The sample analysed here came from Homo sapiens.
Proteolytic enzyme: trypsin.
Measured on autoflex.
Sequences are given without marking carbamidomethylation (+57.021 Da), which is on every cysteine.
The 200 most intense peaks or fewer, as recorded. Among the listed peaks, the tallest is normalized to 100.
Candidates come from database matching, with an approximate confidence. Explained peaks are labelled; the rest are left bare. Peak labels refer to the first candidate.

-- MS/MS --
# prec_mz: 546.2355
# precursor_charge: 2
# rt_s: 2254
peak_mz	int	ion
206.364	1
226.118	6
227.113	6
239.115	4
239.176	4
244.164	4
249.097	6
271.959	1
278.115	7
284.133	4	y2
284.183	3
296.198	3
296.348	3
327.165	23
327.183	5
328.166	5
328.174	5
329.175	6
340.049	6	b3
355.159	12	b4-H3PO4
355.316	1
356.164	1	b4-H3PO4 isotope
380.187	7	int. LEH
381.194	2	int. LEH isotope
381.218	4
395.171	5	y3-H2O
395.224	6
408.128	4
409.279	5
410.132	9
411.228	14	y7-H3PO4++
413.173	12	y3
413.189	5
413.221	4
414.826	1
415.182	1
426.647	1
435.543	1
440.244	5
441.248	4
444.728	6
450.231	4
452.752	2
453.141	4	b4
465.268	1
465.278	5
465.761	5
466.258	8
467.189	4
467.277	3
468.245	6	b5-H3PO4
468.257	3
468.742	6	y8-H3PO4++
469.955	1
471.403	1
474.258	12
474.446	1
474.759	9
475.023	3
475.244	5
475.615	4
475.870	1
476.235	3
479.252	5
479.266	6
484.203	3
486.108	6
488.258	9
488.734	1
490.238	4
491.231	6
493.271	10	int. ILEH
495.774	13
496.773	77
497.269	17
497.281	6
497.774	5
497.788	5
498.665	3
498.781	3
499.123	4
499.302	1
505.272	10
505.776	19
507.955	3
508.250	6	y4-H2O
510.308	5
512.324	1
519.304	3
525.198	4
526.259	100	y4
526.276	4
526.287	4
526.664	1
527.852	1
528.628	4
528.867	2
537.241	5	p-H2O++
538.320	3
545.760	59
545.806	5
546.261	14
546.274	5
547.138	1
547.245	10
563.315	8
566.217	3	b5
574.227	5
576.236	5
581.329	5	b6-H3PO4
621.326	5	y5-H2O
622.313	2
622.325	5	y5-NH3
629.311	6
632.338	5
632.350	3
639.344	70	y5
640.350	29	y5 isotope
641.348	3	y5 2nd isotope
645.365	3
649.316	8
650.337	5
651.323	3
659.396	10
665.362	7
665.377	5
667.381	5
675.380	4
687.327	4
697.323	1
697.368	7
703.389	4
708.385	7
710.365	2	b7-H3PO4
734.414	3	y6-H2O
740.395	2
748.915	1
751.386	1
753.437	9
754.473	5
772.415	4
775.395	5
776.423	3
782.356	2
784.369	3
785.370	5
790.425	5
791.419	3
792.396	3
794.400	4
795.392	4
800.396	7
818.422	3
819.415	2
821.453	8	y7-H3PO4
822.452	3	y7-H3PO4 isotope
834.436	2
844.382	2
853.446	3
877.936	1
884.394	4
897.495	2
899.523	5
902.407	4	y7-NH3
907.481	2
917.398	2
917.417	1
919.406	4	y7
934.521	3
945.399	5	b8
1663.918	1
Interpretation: GDS(+79.97)LILEHQ - near certain, 99%
Mods: phosphorylation on S3; Theoretical neutral mass: 1090.4696 Da; Mass error: -12.0 ppm; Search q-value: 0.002; Measured neutral mass: 1090.456 Da; Peptide ends: one end was not made by the enzyme; Residues whose order the peaks leave open: G1-D2